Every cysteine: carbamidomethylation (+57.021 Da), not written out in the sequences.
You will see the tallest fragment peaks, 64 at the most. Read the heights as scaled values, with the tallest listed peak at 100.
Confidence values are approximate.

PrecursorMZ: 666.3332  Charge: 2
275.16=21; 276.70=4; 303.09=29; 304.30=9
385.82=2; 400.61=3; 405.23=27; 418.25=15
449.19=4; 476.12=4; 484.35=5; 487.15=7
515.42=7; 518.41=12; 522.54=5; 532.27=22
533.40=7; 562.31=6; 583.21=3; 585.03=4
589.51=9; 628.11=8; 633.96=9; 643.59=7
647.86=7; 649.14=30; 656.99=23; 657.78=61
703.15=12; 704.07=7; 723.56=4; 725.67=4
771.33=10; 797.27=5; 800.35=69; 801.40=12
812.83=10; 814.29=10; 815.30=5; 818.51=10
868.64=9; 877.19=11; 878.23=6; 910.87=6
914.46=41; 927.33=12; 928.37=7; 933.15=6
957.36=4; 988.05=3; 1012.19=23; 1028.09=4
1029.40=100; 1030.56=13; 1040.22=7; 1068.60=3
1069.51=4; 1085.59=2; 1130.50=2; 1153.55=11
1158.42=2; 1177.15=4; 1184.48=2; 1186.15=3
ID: [Delta:H(2)C(2)]-YLDNPNALTER
Certainty: strong
Other candidates: nothing close
Theoretical neutral mass: 1330.6517 Da
Share of listed intensity explained: 62%
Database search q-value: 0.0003
Protein match: KN motif and ankyrin repeat domain-containing protein 2 (KANK2, Q63ZY3)
Protein's organism: Homo sapiens
Neutral mass: 1330.652 Da
Stretches of unproven order: Y1-L2, T9-R11
Peak labels: 405.23 y3, 518.41 y4, 589.51 y5, 703.15 y6, 800.35 y7, 914.46 y8, 1029.40 y9, 303.09 b2, 418.25 b3, 532.27 b4, 814.29 b7, 927.33 b8, 797.27 b7-NH3, 275.16 a2, 657.78 prec-H2O++, 533.40 b4 isotope, 801.40 y7 isotope, 815.30 b7 isotope, 928.37 b8 isotope, 1030.56 y9 isotope

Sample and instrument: Origin (species): Homo sapiens. Conditions of this sample: strain: MCF-7; material: cells; extract: immunoprecipitate, in-gel trypsin digest. Enzymatic digestion was performed using trypsin. Fragment masses are of low resolution, good to about 0.5 m/z.